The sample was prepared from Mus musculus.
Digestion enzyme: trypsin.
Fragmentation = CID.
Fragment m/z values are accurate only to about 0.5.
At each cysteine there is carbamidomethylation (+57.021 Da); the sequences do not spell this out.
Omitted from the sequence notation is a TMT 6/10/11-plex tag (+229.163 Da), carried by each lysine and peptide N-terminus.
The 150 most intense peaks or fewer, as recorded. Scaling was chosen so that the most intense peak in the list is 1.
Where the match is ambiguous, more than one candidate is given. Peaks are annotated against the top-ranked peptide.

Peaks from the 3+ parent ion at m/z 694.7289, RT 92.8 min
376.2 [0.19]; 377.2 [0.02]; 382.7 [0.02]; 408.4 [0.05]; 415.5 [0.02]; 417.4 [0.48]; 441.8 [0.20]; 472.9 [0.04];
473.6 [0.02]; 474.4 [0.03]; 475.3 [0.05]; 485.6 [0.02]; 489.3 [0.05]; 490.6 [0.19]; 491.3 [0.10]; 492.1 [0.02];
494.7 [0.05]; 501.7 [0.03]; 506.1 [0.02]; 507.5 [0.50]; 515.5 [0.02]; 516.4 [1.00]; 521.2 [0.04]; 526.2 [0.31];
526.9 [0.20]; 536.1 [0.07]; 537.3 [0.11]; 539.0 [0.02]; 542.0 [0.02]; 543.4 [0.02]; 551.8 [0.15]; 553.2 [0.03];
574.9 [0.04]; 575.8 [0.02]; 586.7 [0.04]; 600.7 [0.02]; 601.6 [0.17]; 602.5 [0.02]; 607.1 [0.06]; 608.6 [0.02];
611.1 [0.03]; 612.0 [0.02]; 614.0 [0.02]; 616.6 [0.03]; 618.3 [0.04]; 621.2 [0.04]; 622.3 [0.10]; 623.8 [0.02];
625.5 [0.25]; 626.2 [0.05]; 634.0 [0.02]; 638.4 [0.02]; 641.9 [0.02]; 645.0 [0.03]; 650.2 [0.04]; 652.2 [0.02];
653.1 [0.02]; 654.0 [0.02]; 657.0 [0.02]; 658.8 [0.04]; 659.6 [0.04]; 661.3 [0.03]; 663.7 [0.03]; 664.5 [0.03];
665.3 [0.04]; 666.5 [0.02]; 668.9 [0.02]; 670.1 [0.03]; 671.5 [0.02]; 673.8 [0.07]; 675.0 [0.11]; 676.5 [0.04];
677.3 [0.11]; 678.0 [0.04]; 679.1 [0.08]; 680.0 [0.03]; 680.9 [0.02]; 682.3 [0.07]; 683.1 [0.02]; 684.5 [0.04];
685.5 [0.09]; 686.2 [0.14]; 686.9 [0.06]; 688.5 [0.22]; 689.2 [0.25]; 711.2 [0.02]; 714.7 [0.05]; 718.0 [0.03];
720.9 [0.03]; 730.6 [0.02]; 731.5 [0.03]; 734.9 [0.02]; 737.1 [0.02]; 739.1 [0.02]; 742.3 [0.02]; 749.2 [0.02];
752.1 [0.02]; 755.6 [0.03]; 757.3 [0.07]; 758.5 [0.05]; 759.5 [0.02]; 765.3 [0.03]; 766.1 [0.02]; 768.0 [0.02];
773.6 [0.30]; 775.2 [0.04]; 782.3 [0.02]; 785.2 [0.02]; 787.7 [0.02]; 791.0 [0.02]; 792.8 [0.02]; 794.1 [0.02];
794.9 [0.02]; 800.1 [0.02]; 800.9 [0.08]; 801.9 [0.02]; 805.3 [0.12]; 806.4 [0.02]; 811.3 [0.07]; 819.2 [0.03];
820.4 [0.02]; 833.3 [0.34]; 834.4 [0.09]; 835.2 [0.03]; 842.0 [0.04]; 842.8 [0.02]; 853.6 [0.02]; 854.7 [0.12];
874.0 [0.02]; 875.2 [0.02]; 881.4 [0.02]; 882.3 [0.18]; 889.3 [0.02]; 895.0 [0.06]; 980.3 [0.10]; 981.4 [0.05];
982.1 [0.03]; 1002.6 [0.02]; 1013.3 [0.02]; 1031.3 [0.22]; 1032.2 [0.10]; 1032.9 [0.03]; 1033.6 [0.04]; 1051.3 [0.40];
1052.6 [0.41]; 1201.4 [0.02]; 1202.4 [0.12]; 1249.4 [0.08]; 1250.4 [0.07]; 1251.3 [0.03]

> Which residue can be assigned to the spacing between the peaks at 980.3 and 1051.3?
The gap is 71.0, which matches alanine (A), residue mass 71.0.

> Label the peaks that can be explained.
376.2 (y1), 377.2 (y1 isotope), 417.4 (y5^2 or b5^2), 516.4 (y7^2), 526.2 (b7^2), 536.1 (y2), 551.8 (y8^2), 607.1 (y3), 625.5 (b9^2 or y9^2), 688.5 (parent-H2O^3), 773.6 (b12^2), 833.3 (y5 or b5), 980.3 (b6), 981.4 (b6 isotope), 1031.3 (y7), 1032.2 (y7 isotope), 1051.3 (b7), 1249.4 (y9 or b9)

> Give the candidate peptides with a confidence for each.
IILTYFAPTPEACK
Confidence: high
Competing matches: none in contention

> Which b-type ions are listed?
b6, b7 and b12.

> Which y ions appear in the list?
y1, y2, y3, y7 and y8.

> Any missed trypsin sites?
Zero missed sites.

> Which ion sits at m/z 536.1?
At m/z 536.1: y2, corresponding to the last 2 residues (CK), charge 1+.